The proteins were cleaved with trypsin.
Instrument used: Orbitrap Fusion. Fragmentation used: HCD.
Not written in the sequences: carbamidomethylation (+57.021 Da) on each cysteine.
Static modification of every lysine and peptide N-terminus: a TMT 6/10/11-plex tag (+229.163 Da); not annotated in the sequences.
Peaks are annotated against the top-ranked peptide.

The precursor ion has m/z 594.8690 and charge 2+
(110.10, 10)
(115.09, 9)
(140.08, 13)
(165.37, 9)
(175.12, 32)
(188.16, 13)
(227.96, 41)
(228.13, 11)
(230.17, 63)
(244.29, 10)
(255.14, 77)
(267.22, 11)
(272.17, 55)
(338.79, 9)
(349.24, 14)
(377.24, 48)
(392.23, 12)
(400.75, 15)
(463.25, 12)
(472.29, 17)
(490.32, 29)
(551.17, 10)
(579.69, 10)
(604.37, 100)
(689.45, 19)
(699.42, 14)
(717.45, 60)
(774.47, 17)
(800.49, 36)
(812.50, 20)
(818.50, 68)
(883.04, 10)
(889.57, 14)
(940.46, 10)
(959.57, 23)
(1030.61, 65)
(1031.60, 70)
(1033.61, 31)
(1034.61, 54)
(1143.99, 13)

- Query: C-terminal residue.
  Arginine (R).

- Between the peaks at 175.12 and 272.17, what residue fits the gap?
  Difference 97.05, in line with proline (P) (residue mass 97.05).

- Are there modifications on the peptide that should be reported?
  None to report.

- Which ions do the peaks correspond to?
  y1: 175.12
y2: 272.17
y4: 472.29
y6: 699.42
y7: 812.50
b1: 377.24
b2: 490.32
b3: 604.37
b4: 717.45
b5: 818.50
y2-NH3: 255.14
y4-NH3^2+: 228.13
b5-H2O: 800.49
a1: 349.24
a4: 689.45
whole tag: 230.17

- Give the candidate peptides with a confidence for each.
  * FLNITVPR	99%

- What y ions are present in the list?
  y1, y2, y4, y6 and y7.

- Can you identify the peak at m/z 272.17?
  Peak m/z 272.17 -> y2: the last 2 residues (PR), charge 1+.

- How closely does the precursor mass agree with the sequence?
  Calculated m/z 594.8687 implies an error of +0.4 ppm.